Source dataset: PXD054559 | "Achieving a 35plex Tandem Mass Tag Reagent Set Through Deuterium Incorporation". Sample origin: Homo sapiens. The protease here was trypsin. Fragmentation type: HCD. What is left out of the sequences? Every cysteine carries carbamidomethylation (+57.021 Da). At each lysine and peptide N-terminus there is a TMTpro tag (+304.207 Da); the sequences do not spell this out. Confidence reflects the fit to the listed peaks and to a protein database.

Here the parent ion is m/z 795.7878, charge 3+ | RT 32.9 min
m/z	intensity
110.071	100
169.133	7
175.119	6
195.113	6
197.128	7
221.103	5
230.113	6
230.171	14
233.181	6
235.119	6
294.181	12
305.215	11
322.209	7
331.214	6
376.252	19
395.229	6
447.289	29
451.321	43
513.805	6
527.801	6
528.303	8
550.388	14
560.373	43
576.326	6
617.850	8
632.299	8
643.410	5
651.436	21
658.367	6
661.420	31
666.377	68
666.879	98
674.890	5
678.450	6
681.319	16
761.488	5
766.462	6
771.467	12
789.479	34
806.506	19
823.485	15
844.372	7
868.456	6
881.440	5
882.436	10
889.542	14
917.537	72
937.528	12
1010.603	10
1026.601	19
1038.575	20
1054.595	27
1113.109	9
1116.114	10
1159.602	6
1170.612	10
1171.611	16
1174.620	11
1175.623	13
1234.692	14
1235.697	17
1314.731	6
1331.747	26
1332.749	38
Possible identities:
1. AALTQQHPPVTNGDTVK, probability 99%
Modified residues: only the fixed ones; Elemental formula: C92[13C]14H175N25[15N]4O32; Monoisotopic mass: 2384.3309 Da; Intensity explained: 80%; Bond coverage: 15 of 16; From protein: Cyclic AMP-dependent transcription factor ATF-2 (ATF2, P15336); Observed mass: 2384.342 Da; Stretches of unproven order: P9-V10
Matched peaks:
mz,ion
110.07,imm. H
666.88,y10++ M+1
917.54,b6
666.38,y10++
560.37,b3
451.32,y1
1332.75,y10 M+1
789.48,b5
661.42,b4
447.29,b2
1054.60,b7
1331.75,y10
651.44,y3
1038.58,y7
376.25,b1
1026.60,a7
1235.70,y9 M+1
823.49,y5
550.39,y2
889.54,a6
1234.69,y9
937.53,y6
294.18,internal PPV
771.47,b5-H2O
305.22,tag ion
617.85,y9++
528.30,b7++ M+1
169.13,internal PV-CO
197.13,internal PV
527.80,b7++
235.12,internal HP
395.23,internal PPVT
576.33,b8++
766.46,y4
1314.73,y10-NH3
230.11,internal TQ
195.11,internal PP
761.49,a5
643.41,b4-H2O